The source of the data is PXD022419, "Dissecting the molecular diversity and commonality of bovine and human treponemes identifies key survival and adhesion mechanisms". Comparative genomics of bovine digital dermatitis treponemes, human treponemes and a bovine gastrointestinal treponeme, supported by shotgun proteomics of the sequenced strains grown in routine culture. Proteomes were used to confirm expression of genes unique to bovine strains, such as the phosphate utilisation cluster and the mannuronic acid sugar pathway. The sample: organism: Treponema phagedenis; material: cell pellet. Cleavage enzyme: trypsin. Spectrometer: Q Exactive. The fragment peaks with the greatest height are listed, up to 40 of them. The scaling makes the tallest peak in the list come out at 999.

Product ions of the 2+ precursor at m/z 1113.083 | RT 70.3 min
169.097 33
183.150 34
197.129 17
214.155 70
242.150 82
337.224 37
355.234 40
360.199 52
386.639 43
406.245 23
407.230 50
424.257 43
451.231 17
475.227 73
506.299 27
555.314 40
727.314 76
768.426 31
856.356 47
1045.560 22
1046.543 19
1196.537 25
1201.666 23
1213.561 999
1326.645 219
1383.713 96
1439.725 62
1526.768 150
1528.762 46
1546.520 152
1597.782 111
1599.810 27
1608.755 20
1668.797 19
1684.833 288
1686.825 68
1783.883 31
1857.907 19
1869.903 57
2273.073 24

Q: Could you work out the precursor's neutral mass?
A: 2224.151 Da; that is (m/z − 1.00728) times 2.

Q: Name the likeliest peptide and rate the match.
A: QIISVSASLIPFLEHDDANR
P(correct): 98%
Not ruled out: none

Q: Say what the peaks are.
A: 360.199 y3+ | 475.227 y4+ | 727.314 y6+ | 856.356 y7+ | 1213.561 y10+ | 1326.645 y11+ | 1439.725 y12+ | 1526.768 y13+ | 1684.833 y15+ | 242.150 b2+ | 355.234 b3+ | 1196.537 y10-NH3+ | 337.224 b3-H2O+ | 424.257 b4-H2O+ | 768.426 b8-H2O+ | 214.155 a2+

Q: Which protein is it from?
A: DNA-directed RNA polymerase subunit beta (rpoB, A0A0B7GX19, Treponema phagedenis), residues 626 to 645 (not unique: other genes encoding it, 1).

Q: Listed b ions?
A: b2 and b3.

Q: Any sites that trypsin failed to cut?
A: It has none.